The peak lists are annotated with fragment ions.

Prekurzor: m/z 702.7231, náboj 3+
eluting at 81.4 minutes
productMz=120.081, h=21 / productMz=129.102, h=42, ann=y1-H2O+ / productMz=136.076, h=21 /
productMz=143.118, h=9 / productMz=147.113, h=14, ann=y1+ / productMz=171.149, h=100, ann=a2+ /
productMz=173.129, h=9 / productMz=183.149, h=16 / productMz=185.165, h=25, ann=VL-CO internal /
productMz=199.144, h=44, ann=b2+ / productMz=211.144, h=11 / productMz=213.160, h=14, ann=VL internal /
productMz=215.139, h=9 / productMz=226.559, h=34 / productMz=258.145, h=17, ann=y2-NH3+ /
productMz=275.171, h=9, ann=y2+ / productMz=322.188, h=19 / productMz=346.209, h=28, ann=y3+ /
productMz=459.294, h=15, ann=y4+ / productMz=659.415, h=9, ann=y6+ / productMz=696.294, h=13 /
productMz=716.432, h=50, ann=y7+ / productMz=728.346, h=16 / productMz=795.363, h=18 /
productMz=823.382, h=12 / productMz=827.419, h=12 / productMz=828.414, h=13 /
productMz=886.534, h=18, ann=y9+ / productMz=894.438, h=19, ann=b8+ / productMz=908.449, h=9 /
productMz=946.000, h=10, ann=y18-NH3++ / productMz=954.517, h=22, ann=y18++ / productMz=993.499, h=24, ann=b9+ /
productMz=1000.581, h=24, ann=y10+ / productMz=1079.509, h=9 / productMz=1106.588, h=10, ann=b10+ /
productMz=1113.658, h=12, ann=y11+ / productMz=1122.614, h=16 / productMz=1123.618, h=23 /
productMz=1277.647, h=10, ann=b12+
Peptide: VVTVEDHNVLNGLGSLIAQK
Est. probability: 99%
Mods: none
Monoisotopic mass: 2105.1481 Da
Share of listed intensity explained: 64%
Bonds covered: 12 of 19
Source protein: Transketolase (Ferpe_1960, H9UER5)
Precursor neutral mass: 2105.147 Da
Specificity: one end was not made by the enzyme
Stretches of unproven order: T3-N8, S15-L16

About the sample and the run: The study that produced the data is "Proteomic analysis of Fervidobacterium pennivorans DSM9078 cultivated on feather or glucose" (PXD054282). Taxonomy: Fervidobacterium pennivorans DSM 9078. The sample: strain: DSM 9078; genome: CP003260. Digest: trypsin. Recorded on Orbitrap Exploris 480.